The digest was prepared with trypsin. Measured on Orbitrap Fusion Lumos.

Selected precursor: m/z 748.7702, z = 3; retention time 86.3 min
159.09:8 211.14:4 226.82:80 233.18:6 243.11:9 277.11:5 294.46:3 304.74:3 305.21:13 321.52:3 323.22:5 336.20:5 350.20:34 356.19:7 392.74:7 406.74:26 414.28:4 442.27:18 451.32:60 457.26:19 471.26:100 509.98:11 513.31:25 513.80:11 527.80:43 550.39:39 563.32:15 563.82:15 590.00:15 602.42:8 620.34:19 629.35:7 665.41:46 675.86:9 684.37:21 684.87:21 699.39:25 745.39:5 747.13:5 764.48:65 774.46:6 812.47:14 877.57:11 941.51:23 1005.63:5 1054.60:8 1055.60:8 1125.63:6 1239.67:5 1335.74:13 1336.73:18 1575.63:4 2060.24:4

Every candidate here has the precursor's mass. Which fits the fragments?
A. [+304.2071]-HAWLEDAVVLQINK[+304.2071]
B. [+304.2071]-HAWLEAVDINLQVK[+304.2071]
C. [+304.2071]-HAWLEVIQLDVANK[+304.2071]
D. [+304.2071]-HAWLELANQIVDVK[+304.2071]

Chosen: D ([+304.2071]-HAWLELANQIVDVK[+304.2071]).

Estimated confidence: very high, 99%
Peak assignments: immonium W (159.09), NQ internal (243.11), whole tag (305.21), b3^2+ (350.20), NQI internal (356.19), b4^2+ (406.74), a1 (414.28), b1 (442.27), y1 (451.32), b5^2+ (471.26), b2 (513.31), b6^2+ (527.80), y2 (550.39), b7^2+ (563.32), b7^2+ iso1 (563.82), b8^2+ (620.34), y3 (665.41), b9-17^2+ (675.86), b9^2+ (684.37), b9^2+ iso1 (684.87), b3 (699.39), y4 (764.48), b4 (812.47), y5 (877.57), b5 (941.51), y6 (1005.63), b6 (1054.60), b6 iso1 (1055.60), b7 (1125.63), b8 (1239.67)